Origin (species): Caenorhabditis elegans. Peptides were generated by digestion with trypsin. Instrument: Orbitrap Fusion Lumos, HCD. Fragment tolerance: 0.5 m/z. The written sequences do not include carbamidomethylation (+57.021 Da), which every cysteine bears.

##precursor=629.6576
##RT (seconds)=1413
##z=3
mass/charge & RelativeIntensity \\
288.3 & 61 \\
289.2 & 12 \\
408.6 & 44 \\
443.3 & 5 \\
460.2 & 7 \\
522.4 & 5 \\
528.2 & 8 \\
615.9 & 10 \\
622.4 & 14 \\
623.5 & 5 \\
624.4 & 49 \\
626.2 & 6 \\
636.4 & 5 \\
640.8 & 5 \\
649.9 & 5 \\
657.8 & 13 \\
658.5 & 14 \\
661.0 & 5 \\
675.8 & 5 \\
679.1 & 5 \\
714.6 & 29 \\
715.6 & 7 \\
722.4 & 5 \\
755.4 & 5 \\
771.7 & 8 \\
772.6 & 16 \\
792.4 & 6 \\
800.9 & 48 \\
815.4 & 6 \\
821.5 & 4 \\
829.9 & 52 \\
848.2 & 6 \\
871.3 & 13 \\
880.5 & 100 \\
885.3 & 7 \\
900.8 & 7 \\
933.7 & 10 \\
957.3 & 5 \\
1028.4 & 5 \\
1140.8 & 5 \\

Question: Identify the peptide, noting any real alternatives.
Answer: KTDDLAAELDGAQRDLR, probability 0.99

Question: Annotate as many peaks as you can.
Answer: 288.3 y2 | 829.9 y15 2+ | 800.9 b15 2+ | 408.6 y7 2+ | 714.6 y13 2+ | 622.4 y11 2+ | 871.3 y16-H2O 2+ or y16-NH3 2+ | 657.8 y12 2+ | 771.7 y14 2+ | 460.2 b4 | 815.4 y7 | 522.4 y9 2+ | 957.3 b9 | 443.3 b4-NH3

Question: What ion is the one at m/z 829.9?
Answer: The peak at m/z 829.9 comes from y15 2+, that is, the last 15 residues (DDLAAELDGAQRDLR), charge 2+.

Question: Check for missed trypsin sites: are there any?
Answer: 2, C-terminal to K1 and R14.

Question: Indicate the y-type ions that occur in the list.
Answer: y2, y7, y9, y11, y12, y13, y14 and y15.

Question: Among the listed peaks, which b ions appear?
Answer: b4, b9 and b15.